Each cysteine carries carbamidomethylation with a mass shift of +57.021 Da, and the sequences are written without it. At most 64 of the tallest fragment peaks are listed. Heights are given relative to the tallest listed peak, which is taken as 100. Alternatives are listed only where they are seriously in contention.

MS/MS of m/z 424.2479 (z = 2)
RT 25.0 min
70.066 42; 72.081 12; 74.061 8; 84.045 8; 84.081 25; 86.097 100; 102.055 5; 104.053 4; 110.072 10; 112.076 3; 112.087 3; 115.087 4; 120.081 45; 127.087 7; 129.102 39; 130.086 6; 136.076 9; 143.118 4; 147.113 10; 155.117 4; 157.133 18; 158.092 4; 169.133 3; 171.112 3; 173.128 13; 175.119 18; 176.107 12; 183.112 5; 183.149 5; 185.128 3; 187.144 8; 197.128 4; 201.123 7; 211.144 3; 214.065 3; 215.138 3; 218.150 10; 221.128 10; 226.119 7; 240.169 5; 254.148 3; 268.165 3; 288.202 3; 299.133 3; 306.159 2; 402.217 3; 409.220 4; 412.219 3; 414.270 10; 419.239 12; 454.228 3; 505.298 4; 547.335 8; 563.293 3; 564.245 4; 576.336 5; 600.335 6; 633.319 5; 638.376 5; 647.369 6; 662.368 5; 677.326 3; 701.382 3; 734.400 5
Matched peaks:
y1 147.113
y2 218.150
y5 505.298
y6 576.336
y7 647.369
y8 734.400
b2 201.123
b8 701.382
y1-H2O 129.102
y1-NH3 130.086
b2-H2O 183.112
b3-H2O 254.148
b5-H2O 412.219
a2 173.128
immonium K-NH3 84.081
immonium L/I 86.097
Ranking:
1) LSAASSIAK [99%]
Modified residues: none; Theoretical neutral mass: 846.4811 Da; Bonds covered: 6 of 8; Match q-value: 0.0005; Organism: Dreissena polymorpha; Order not shown by the fragments: S5-I7

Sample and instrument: Sample: Dreissena polymorpha. Proteolysis was carried out with trypsin. Instrument | Q Exactive.